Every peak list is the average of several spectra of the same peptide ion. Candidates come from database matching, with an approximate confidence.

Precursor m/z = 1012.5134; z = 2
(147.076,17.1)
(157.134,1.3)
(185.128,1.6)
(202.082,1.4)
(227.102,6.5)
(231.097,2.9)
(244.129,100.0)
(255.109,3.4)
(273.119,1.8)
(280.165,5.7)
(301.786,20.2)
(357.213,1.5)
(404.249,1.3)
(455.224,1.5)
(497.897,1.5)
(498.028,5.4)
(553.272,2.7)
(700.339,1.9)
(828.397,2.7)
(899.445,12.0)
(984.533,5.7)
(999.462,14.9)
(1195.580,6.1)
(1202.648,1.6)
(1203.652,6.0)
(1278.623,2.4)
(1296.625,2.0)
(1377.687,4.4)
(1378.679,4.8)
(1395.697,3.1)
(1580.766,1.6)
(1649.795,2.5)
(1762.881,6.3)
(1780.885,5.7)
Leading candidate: SQTVHFQGNPVTVANSIPQ
Certainty: 99%
Modified residues: none
Molecular formula: C88H138N26O29
Theoretical neutral mass: 2023.0123 Da
Intensity explained: 74%
Bond coverage: 11 of 18
Residues whose order the peaks leave open: S1-H5, G8-N9, P10-V11, A14-N15
Marked peaks:
ion	m/z
y1	147.076
internal-NS	202.082
y2-17	227.102
y2	244.129
internal-ANS-18	255.109
internal-ANS	273.119
y3	357.213
b5	553.272
b6	700.339
b7	828.397
b9	999.462
b11	1195.580
b12-18	1278.623
b12	1296.625
b13-18	1377.687
b13-17	1378.679
b13	1395.697
b15	1580.766
b16-18	1649.795
b17-18	1762.881
b17	1780.885

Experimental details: The sample under study is from Escherichia coli. Fragmented using HCD.